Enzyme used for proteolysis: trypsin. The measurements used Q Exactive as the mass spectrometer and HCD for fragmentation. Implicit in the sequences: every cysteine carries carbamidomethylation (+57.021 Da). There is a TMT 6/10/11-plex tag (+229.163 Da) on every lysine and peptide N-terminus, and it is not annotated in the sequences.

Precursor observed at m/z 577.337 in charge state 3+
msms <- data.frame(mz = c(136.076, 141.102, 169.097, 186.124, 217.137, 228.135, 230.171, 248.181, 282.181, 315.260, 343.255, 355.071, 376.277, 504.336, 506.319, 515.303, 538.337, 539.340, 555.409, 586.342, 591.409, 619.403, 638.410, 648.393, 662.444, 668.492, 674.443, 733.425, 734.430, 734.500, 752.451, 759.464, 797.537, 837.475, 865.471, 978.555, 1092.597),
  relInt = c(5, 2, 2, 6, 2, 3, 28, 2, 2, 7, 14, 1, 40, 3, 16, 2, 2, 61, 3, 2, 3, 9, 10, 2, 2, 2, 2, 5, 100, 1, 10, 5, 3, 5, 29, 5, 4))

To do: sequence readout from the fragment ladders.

Converting the precursor at m/z 577.337 (3+) to neutral mass gives 1728.989 Da.

y-ion series, C-terminus onward, starting at 19.018 (water plus a proton):
y1 376.277: +357.259 = K(+229.16)
y2 539.340: +163.063 = Y
y3 638.410: +99.070 = V
y4 752.451: +114.041 = N
MH+ - last y ion: 977.55 = residues left unassigned

Take a proton (1.007) as the start and read the b series from the N-terminus:
b1 343.255: +342.248 = L/I with the terminal +229.16
b2 506.319: +163.064 = Y
b3 619.403: +113.084 = L/I
b4 734.430: +115.027 = D
b5 865.471: +131.041 = M
b6 978.555: +113.084 = L/I
b7 1092.597: +114.042 = N
From the end of the b ladder to the whole peptide (MH+, less water): 619.39 = residues left unassigned

The peptide comes out as IYLDMLNVYK, calculated mass 1728.989 Da. The steps do not tell L from I, so the letters chosen there are not shown by the ladders.

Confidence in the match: 99%
Fragment annotation:
m/z 136.076: Imm-Y
m/z 228.135: internal LN
m/z 230.171: tag ion
m/z 315.260: a1
m/z 343.255: b1
m/z 376.277: y1
m/z 506.319: b2
m/z 539.340: y2
m/z 591.409: a3
m/z 619.403: b3
m/z 638.410: y3
m/z 734.430: b4
m/z 752.451: y4
m/z 837.475: a5
m/z 865.471: b5
m/z 978.555: b6
m/z 1092.597: b7